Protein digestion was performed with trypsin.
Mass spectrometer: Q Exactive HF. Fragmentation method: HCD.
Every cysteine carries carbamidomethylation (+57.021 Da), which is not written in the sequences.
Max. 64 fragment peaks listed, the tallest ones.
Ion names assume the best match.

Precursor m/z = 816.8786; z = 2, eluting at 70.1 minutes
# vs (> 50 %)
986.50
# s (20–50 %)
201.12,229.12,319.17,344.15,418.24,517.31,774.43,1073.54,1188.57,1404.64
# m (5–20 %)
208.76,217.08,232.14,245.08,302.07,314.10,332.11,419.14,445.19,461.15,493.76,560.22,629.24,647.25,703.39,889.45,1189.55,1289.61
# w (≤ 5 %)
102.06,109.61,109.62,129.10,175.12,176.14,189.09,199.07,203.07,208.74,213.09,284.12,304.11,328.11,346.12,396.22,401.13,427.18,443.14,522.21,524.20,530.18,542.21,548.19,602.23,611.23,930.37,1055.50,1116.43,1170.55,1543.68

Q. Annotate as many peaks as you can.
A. {"y1 +R": 175.12, "y2 +G": 232.14, "y3 +S": 319.17, "y4 +V": 418.24, "y5 +V": 517.31, "y6 +W": 703.39, "y7 +A": 774.43, "y8 +D": 889.45, "y9 +P": 986.50, "y9²⁺": 493.76, "y10 +S": 1073.54, "y11 +D": 1188.57, "y12 +T": 1289.61, "y13 +D": 1404.64, "b2 +VE": 229.12, "b3 +D": 344.15, "b4 +T": 445.19, "b5 +D": 560.22, "b6 +S": 647.25, "b9 +PDA": 930.37, "y11-H2O": 1170.55, "b4-H2O": 427.18, "b5-H2O": 542.21, "b6-H2O": 629.24, "a2": 201.12, "internal DT-CO": 189.09, "internal DT-H2O": 199.07, "internal DS": 203.07, "internal PD": 213.09, "internal DT": 217.08, "internal ED": 245.08, "internal PDA": 284.12, "internal TDS": 304.11, "internal DTD-H2O": 314.10, "internal EDT-H2O": 328.11, "internal DTD": 332.11, "internal EDT": 346.12, "internal DTDS": 419.14, "internal EDTD": 461.15, "imm. E": 102.06}

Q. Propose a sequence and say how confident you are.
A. {"VEDTDSPDAWVVSGR": "99%"}

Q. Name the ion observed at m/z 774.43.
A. For m/z 774.43, the assignment is y7: the last 7 residues (AWVVSGR), charge 1+.